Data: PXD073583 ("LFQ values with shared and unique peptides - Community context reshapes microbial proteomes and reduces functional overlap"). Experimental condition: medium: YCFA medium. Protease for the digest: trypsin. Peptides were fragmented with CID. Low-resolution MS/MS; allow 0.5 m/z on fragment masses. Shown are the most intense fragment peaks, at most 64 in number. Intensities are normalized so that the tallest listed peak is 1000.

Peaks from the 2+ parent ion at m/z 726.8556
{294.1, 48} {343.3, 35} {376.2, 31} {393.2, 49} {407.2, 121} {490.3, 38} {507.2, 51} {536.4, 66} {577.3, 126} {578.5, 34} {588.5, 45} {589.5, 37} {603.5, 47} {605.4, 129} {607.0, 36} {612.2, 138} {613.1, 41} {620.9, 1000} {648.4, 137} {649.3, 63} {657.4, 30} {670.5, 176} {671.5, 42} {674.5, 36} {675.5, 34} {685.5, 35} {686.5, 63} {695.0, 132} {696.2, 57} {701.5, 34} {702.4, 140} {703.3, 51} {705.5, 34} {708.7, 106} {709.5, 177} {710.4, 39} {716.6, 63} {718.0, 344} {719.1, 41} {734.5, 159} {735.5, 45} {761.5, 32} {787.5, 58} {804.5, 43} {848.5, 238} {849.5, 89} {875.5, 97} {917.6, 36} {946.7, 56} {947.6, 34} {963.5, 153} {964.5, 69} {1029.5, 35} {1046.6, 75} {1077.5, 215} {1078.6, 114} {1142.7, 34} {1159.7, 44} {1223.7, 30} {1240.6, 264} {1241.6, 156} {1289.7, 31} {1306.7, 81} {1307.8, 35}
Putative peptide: LVYNDNPTELM[Oxidation]K (99%)
Modifications: oxidation on M11
Intensity explained: 68%
Bonds covered: 10 of 11
From protein: Xaa-Pro aminopeptidase (SAMN02745229_03737, A0A1M6EIM7)
Position in protein: 308-319
Species: Butyrivibrio fibrisolvens
Order not fixed by the main ion series: P7-T8
Labelled peaks: y2 294.1, b3 376.2, y3 407.2, b4 490.3, y4 536.4, a5 577.3, b5 605.4, y10^2 620.9, y11^2 670.5, b6-18 701.5, b6-17 702.4, b6-17 13C 703.3, precursor-18^2 718.0, y6 734.5, y6 13C 735.5, y7 848.5, y7 13C 849.5, b8 917.6, y8 963.5, y8 13C 964.5, b9-17 1029.5, b9 1046.6, y9 1077.5, y9 13C 1078.6, b10-17 1142.7, b10 1159.7, y10 1240.6, y10 13C 1241.6, b11-17 1289.7, b11 1306.7, b11 13C 1307.8